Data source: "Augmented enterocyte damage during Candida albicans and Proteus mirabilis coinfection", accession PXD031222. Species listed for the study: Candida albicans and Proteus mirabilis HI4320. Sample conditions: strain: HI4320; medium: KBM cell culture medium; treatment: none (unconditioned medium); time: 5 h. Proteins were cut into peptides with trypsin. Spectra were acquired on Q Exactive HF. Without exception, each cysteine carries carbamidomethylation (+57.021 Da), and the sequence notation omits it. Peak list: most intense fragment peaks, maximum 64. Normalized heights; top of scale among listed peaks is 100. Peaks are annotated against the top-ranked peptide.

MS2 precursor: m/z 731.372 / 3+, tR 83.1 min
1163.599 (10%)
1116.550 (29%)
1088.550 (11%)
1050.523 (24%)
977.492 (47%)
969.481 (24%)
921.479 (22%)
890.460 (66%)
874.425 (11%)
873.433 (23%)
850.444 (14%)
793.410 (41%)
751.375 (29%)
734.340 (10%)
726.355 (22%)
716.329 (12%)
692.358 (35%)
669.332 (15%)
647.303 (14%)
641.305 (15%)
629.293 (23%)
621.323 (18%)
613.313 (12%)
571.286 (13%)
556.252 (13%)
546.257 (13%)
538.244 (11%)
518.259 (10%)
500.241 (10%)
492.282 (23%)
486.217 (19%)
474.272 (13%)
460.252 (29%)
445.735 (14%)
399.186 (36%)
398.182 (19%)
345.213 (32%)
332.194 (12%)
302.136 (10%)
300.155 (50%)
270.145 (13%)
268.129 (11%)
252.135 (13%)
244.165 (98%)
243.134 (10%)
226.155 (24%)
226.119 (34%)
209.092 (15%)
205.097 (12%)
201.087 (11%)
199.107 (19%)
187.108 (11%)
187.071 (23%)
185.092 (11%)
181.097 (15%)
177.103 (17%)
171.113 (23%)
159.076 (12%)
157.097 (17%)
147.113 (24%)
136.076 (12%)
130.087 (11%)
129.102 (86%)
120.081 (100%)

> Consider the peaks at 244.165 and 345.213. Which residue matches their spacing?
Gap 101.048: threonine (T), residue mass 101.048.

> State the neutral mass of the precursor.
2191.094 Da, the result of (m/z minus 1.00728) times 3.

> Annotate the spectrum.
* 120.08 = F immonium
* 129.10 = y1-H2O
* 130.09 = y1-NH3
* 136.08 = Y immonium
* 147.11 = y1
* 157.10 = internal SP-CO
* 159.08 = internal GT
* 171.11 = internal IG
* 177.10 = internal GF-CO
* 181.10 = internal PT-H2O
* 185.09 = internal SP
* 187.11 = internal VS
* 199.11 = internal PT
* 201.09 = internal AE
* 205.10 = internal GF
* 226.12 = b2-H2O
* 226.16 = y2-H2O
* 244.17 = y2
* 252.14 = internal PTA-H2O
* 270.15 = internal PTA
* 302.14 = internal TAE
* 345.21 = y3
* 398.18 = internal PYH
* 399.19 = internal PTAE
* 445.74 = y8^2
* 474.27 = y4-H2O
* 492.28 = y4
* 546.26 = internal PTAEF
* 556.25 = internal PYHGT
* 613.31 = a5
* 621.32 = y5
* 641.31 = b5
* 647.30 = internal PTAEFT
* 669.33 = internal PYHGTI
* 692.36 = y6
* 793.41 = y7
* 873.43 = y8-NH3
* 890.46 = y8
* 969.48 = b9
* 977.49 = y9
* 1088.55 = a10
* 1116.55 = b10

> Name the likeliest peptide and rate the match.
DKPYHGTIGFVSPTAEFTPK (prob. 0.99)
Likely interfering peptide: DAIIEAVYQGAGQK, charge 2, m/z 731.88; its peaks: b2 187.07, b3 300.16, y3 332.19, y5 460.25, y7 751.38, y8 850.44, y9 921.48, y10 1050.52, y11 1163.60